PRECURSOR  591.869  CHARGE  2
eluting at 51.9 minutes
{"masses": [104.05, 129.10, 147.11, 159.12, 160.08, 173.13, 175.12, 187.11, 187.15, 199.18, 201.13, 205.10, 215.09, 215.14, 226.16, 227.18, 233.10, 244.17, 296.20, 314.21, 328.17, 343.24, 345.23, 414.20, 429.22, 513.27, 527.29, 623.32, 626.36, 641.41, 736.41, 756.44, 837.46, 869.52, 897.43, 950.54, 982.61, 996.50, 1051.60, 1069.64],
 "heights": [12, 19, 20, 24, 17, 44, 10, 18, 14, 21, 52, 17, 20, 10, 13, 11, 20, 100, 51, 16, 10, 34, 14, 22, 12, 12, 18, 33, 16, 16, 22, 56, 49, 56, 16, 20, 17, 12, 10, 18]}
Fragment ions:
y1-H2O+: 129.10
y1+: 147.11
a2+: 173.13
internal IL-CO: 199.18
b2+: 201.13
y2-H2O+: 226.16
internal IL: 227.18
y2+: 244.17
b3-H2O+: 296.20
b3+: 314.21
y3+: 343.24
internal DQAV: 414.20
y6+: 641.41
y7+: 756.44
y8+: 869.52
y9+: 982.61
y10+: 1069.64
Best candidate: LSILDQAVVPK
Match confidence: very strong, 99%
Not ruled out: none close
Modified residues: none
Explained intensity: 58%
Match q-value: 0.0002
Neutral mass: 1181.723 Da
Residues the ladder does not order: Q6-V8
Further peaks fit a co-eluting peptide: MTITIYDVAR/2 at m/z 591.82, with y1+ 175.12, b2+ 233.10, y3+ 345.23, y5+ 623.32, y6+ 736.41, y7+ 837.46, y8+ 950.54, y9+ 1051.60

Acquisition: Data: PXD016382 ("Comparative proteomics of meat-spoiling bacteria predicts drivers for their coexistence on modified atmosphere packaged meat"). Conditions of this sample: material: bacterial cells; medium: meat simulation medium; time: exponential growth phase. The digest was prepared with trypsin. Note that the data were acquired on Q Exactive HF-X with HCD fragmentation.